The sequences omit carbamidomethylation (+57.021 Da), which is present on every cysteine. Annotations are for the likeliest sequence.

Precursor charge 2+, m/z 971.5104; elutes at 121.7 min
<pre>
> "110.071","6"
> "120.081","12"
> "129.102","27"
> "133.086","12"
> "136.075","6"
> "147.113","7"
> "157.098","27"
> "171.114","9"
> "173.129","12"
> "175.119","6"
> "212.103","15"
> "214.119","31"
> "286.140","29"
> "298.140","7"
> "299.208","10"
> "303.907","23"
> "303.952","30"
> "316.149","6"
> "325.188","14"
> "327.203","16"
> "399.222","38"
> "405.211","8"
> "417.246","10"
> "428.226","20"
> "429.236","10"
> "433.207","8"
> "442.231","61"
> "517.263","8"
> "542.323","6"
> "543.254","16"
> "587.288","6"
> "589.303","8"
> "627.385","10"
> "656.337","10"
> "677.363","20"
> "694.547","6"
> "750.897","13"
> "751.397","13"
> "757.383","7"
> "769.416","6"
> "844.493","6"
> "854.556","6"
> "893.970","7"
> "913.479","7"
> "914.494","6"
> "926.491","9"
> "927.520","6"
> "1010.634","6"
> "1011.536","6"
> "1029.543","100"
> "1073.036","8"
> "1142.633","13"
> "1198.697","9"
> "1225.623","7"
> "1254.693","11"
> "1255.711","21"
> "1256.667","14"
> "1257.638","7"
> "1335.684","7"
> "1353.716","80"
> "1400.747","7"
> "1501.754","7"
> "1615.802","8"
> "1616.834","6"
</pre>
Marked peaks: 147.11 is y_1, 428.23 is y_4, 543.25 is y_5, 656.34 is y_6, 769.42 is y_7, 1029.54 is y_9, 1142.63 is y_10, 1256.67 is y_11, 1353.72 is y_12, 677.36 is y_12^2, 750.90 is y_13^2, 1615.80 is y_14, 157.10 is b_1, 214.12 is b_2, 327.20 is b_3, 442.23 is b_4, 589.30 is b_5, 913.48 is b_8, 1011.54 is y_9-18, 129.10 is a_1, 299.21 is a_3, 171.11 is int GL, 212.10 is int PN, 286.14 is int GLD, 325.19 is int PNL, 399.22 is int LIDG, 433.21 is int GLDF, 110.07 is immonium H, 120.08 is immonium F, 136.08 is immonium Y, 751.40 is y_13^2 13C
Match: [Carbamyl]-LGLDFPNLPYLIDGSHK
Assignment confidence: 0.90
Elemental formula: C90H136N22O26; Theoretical neutral mass: 1940.9996 Da; Mass error: +3.4 ppm; Explained intensity: 68%; Bond coverage: 13 of 16; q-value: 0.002; Measured neutral mass: 1941.006 Da; Stretches of unproven order: P9-Y10, G14-H16

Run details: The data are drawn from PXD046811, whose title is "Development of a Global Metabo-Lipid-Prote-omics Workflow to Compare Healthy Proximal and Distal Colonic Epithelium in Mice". Sample species: Mus musculus. Experimental condition: genotype: wild type; health: healthy. Proteolysis: trypsin. How were the spectra acquired? On Q Exactive HF-X, using HCD.